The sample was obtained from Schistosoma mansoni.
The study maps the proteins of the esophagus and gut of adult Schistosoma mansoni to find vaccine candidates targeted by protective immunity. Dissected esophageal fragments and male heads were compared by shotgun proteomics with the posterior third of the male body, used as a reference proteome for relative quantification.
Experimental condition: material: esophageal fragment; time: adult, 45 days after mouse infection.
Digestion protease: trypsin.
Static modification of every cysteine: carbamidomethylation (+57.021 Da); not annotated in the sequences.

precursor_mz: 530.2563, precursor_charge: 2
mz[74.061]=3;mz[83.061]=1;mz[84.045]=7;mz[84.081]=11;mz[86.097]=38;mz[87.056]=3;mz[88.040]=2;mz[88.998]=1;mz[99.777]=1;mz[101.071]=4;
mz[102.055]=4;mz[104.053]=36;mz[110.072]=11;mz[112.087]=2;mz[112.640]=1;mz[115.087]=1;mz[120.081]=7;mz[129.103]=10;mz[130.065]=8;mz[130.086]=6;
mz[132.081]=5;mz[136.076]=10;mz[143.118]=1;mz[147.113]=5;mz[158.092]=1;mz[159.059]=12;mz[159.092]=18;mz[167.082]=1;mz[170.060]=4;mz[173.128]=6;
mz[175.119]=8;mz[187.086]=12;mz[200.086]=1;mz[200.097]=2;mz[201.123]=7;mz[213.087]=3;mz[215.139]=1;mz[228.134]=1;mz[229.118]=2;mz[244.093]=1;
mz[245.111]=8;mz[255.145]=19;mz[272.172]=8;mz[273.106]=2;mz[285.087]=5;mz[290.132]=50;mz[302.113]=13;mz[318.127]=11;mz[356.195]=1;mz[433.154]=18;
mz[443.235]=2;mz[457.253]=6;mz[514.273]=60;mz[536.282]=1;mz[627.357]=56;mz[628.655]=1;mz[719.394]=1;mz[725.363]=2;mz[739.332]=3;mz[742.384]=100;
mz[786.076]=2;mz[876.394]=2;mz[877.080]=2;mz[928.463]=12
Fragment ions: 175.119 is y1+ +R, 272.172 is y2+ +P, 457.253 is y4+ +GQ, 514.273 is y5+ +G, 627.357 is y6+ +I, 742.384 is y7+ +D, 928.463 is y8+ +W, 318.127 is b2+ +MW, 433.154 is b3+ +D, 158.092 is y1-NH3+, 255.145 is y2-NH3+, 725.363 is y7-NH3+, 290.132 is a2+, 201.123 is internal DI-CO, 228.134 is internal IGG, 229.118 is internal DI, 302.113 is internal WD, 356.195 is internal IGGQ, 84.045 is immonium Q-NH3, 86.097 is immonium L/I, 88.040 is immonium D, 101.071 is immonium Q, 104.053 is immonium M, 112.087 is immonium R-NH3, 159.092 is immonium W
Peptide matches:
1. MWDIGGQPR (confident)
Mods: none; Formula: C46H70N14O13S; Monoisotopic mass: 1058.4967 Da; Precursor mass error: +1.2 ppm; Intensity explained: 75%; Bond coverage: 7 of 8; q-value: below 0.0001; Protein match: ADP-ribosylation factor-like 10, arl10 (G4VC98); Protein positions: 69-77; Organism: Schistosoma mansoni; Residues the ladder does not order: G6-Q7